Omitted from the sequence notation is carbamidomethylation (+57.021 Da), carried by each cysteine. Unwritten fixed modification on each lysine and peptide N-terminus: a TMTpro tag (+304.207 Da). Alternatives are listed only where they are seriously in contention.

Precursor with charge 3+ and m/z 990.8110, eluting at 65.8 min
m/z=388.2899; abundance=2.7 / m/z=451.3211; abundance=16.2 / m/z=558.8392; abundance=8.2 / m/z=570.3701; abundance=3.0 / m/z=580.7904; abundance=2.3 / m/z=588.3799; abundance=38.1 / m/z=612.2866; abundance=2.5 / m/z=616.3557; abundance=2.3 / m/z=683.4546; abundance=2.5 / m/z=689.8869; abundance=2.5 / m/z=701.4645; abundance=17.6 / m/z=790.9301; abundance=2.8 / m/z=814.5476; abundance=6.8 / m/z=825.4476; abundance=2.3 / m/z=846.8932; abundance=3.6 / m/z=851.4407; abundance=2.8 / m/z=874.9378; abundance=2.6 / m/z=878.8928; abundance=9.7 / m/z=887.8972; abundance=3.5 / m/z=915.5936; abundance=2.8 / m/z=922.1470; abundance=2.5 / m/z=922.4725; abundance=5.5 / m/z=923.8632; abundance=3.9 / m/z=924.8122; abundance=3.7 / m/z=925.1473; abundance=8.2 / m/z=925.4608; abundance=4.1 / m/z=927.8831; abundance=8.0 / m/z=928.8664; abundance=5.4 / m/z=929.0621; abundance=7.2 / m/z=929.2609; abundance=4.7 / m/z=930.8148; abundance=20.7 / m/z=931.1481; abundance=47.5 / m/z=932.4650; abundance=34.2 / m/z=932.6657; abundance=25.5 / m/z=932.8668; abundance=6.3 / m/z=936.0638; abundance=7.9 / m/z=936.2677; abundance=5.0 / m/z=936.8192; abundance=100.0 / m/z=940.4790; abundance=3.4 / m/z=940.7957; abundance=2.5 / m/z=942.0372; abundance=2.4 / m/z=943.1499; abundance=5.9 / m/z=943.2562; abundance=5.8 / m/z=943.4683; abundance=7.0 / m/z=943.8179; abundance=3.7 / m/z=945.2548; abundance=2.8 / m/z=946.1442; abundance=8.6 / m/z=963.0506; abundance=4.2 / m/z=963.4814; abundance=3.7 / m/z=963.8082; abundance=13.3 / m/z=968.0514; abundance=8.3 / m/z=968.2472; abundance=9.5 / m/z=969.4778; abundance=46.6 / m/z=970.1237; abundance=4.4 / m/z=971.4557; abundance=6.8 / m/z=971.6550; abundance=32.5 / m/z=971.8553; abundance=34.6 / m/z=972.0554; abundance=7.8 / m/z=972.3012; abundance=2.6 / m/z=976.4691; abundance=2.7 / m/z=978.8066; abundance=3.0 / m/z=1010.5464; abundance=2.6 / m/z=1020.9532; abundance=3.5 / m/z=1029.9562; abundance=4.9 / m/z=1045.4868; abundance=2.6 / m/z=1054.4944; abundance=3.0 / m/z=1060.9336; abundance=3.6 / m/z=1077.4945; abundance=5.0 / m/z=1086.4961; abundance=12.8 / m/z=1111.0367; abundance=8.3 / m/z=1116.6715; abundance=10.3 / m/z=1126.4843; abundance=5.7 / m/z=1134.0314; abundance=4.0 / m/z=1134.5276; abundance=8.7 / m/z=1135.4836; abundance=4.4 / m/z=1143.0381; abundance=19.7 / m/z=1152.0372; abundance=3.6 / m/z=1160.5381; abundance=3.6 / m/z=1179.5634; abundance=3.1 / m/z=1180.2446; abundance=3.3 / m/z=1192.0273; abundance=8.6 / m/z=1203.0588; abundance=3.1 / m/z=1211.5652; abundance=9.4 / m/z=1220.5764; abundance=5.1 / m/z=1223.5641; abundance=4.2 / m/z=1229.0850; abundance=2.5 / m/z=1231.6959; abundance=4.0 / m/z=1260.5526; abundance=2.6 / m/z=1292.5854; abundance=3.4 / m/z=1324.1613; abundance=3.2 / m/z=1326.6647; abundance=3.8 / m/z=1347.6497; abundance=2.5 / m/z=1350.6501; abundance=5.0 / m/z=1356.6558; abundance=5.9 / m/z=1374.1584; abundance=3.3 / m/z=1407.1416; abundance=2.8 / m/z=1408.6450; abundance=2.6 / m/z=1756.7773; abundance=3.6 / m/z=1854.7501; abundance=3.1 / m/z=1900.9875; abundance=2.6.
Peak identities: 451.3211 y1 +K, 588.3799 y2 +H, 701.4645 y3 +I, 814.5476 y4 +L, 915.5936 y5 +T, 1116.6715 y7 +NS, 558.8392 y7++, 1231.6959 y8 +D, 616.3557 y8++, 689.8869 y9++ +F, 790.9301 y11++ +TT, 851.4407 b4, 1223.5641 b7 +ENE, 612.2866 b7++, 1854.7501 b12, 927.8831 b12++, 1135.4836 b16++, 1192.0273 b17++ +I, 1260.5526 b18++ +H, 570.3701 y2-H2O, 683.4546 y3-H2O, 825.4476 y12-H3PO4++, 1077.4945 b6-NH3, 1292.5854 b8-H3PO4, 1756.7773 b12-H3PO4, 878.8928 b12-H3PO4++, 1029.9562 b15-H3PO4++, 1086.4961 b16-H3PO4++, 1126.4843 b16-H2O++, 1143.0381 b17-H3PO4++, 1211.5652 b18-H3PO4++, 969.4778 parent-CH4SO+++
Top candidate: M[Oxidation]RNEENES[Phospho]TTFDNSTLIHK (likely, 70%); or M[Oxidation]RNEENEST[Phospho]TFDNSTLIHK (long shot, 15%); or M[Oxidation]RNEENESTT[Phospho]FDNSTLIHK (long shot, 15%)
Localization is not certain.
Source protein: Uncharacterized protein (PF3D7_1366300, A0A5K1K933)
Location: 3565-3583
Observed mass: 2969.411 Da

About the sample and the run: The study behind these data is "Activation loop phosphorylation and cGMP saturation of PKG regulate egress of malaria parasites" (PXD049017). Sample origin: Plasmodium falciparum 3D7. Experimental condition: strain: 3D7; material: schizonts; treatment: compound 2 for 2 h then washout for 15 min; extract: phosphopeptides (SMOAC TiO2 and Fe-NTA), high pH reversed-phase fraction; tmt mix: PKG-GFP control, pkg T695A and pkg T695E lines (rapamycin treated), 3 biological x 2 technical replicates; fraction: 4. Protein cleavage by trypsin. Spectra from Orbitrap Eclipse, fragmentation method CID.